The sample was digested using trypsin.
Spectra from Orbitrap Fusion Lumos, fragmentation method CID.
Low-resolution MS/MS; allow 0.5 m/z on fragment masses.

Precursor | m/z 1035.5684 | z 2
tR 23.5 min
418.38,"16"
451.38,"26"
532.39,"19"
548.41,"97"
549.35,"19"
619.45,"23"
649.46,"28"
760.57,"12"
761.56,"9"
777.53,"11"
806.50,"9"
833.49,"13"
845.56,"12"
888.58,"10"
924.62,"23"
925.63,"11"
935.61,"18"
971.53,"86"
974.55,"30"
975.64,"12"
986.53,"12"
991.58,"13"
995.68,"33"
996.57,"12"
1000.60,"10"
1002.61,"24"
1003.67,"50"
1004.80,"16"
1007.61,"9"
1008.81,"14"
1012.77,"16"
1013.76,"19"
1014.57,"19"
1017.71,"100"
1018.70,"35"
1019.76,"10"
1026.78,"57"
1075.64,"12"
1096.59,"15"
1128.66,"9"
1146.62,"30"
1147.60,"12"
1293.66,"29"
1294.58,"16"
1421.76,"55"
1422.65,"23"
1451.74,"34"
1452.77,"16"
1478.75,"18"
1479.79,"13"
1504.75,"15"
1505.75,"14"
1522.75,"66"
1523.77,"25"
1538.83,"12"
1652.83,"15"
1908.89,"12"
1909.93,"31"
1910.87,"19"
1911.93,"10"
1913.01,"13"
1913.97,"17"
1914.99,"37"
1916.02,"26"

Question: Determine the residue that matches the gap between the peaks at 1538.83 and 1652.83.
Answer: For a gap of 114.00, the match is asparagine (N), with residue mass 114.04.

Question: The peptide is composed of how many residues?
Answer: 13 residues in total.

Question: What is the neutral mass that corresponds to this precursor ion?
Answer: Take the m/z, subtract 1.00728, multiply what remains by 2, and you get 2069.122 Da.

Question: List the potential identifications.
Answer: [TMTpro]-LNSPEETAFQTPK[TMTpro]
P(correct): 0.99

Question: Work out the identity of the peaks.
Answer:
mz,ion
418.38,b(1)
451.38,y(1)
532.39,b(2)
548.41,y(2)
549.35,y(2) 13C
619.45,b(3)
649.46,y(3)
760.57,y(4)-NH3
777.53,y(4)
845.56,b(5)
924.62,y(5)
925.63,y(5) 13C
974.55,b(6)
975.64,b(6) 13C
995.68,y(6)
996.57,y(6) 13C
1026.78,p-H2O++
1075.64,b(7)
1096.59,y(7)
1128.66,b(8)-H2O
1146.62,b(8)
1147.60,b(8) 13C
1293.66,b(9)
1294.58,b(9) 13C
1421.76,b(10)
1422.65,b(10) 13C
1451.74,y(10)
1452.77,y(10) 13C
1504.75,b(11)-H2O
1522.75,b(11)
1523.77,b(11) 13C
1538.83,y(11)
1652.83,y(12)

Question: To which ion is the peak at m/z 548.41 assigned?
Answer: The ion y(2) accounts for m/z 548.41: the last 2 residues (PK), charge 1+.